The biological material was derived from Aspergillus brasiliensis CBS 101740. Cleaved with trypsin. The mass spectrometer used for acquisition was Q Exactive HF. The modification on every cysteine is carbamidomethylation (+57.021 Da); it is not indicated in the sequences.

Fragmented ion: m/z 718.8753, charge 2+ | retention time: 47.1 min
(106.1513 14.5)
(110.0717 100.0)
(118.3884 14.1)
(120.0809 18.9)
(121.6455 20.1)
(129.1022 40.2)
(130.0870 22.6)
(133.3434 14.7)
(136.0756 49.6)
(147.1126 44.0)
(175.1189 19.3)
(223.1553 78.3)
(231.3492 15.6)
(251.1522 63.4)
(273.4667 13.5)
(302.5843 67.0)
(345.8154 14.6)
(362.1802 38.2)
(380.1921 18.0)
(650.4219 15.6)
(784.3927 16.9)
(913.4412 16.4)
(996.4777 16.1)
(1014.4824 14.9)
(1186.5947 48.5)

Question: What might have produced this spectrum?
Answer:
1. HLELYGAETYIK	confident

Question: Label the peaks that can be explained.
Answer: 110.0717 imm. H | 129.1022 y1-H2O | 130.0870 y1-NH3 | 136.0756 imm. Y | 147.1126 y1 | 223.1553 a2 | 251.1522 b2 | 362.1802 b3-H2O | 380.1921 b3 | 784.3927 b7 | 913.4412 b8 | 996.4777 b9-H2O | 1014.4824 b9 | 1186.5947 y10

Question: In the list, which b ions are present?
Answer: b2, b3, b7, b8 and b9.

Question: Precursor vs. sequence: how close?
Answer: A theoretical m/z of 718.8746 puts the error at +0.9 ppm.